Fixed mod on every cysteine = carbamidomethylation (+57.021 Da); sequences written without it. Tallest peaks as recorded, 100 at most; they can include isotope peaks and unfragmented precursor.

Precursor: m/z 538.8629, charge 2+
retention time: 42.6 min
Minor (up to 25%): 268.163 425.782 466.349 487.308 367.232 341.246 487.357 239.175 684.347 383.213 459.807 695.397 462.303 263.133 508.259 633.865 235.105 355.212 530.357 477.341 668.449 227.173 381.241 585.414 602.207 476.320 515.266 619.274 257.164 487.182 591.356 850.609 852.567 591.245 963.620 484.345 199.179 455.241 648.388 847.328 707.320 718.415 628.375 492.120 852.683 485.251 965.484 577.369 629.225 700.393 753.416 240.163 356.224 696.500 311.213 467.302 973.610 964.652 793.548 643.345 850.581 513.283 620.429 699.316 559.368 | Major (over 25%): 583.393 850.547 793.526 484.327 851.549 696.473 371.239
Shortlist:
1. LLGPIVLPVR (confidence 99%)
Modifications: none
Elemental formula: C52H93N13O11
Calculated mass: 1075.7118 Da
Matched intensity: 68%
Bond coverage: 7 of 9
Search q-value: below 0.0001
Protein: Penicillin acylase (CCNA_01077, A0A0H3C741)
Position in protein: 308-317
Species: Caulobacter vibrioides
Residues whose order the peaks leave open: P8-R10
Explained peaks: 199.179 -> a2, 227.173 -> b2, 257.164 -> y2-NH3, 268.163 -> int LGP, 367.232 -> int GPIV, 371.239 -> y3, 381.241 -> b4, 425.782 -> y8++, 467.302 -> y4-NH3, 476.320 -> b5-H2O, 484.327 -> y4, 530.357 -> parent-NH3++, 583.393 -> y5, 696.473 -> y6, 793.526 -> y7, 850.547 -> y8, 851.549 -> y8 isotope, 963.620 -> y9

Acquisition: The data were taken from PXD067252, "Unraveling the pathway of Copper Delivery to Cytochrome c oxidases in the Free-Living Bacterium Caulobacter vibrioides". The biological material was derived from Caulobacter vibrioides NA1000. Conditions of this sample: strain: NA1000; material: whole cells. Protein digestion was performed with trypsin. Spectra from timsTOF Pro.